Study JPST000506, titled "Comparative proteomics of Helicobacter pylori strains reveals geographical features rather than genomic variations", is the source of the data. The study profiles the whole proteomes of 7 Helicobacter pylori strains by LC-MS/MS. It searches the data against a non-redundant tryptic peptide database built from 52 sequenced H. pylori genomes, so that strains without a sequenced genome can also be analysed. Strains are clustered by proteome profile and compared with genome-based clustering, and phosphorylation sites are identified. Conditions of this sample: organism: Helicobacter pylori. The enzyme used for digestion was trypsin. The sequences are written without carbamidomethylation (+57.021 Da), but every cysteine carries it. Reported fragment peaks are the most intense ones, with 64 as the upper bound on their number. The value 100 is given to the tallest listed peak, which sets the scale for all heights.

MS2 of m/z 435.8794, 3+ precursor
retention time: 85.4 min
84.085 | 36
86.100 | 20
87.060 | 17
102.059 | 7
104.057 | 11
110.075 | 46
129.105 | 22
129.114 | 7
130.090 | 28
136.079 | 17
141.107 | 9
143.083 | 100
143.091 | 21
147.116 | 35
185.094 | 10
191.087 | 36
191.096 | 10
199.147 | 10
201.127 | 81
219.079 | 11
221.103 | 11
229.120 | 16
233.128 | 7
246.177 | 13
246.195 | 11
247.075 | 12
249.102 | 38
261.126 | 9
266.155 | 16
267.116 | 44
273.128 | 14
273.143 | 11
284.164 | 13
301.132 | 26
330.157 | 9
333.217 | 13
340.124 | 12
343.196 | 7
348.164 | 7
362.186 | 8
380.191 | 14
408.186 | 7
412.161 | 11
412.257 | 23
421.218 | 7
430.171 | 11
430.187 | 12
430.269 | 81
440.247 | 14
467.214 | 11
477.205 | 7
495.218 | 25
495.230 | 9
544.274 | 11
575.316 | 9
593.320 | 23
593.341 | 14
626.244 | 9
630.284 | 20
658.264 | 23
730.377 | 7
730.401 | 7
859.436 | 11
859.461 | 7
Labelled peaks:
y1	147.116
y2	246.177
y3	333.217
y4	430.269
y5	593.320
y6	730.377
y7	859.436
y9++	544.274
b2	219.079
y4-H2O	412.257
y5-H2O	575.316
y7-H2O++	421.218
a2	191.087
internal IEH	380.191
internal EHY-H2O	412.161
internal EHY	430.171
internal DIEH	495.218
Leading candidate: SMDIEHYPSVK
ID confidence: 99%
Modifications: none
Calculated monoisotopic mass: 1304.6071 Da
Precursor mass error: +7.1 ppm
Matched intensity: 28%
Precursor neutral mass: 1304.616 Da
Residues the ladder does not order: S1-M2, D3-I4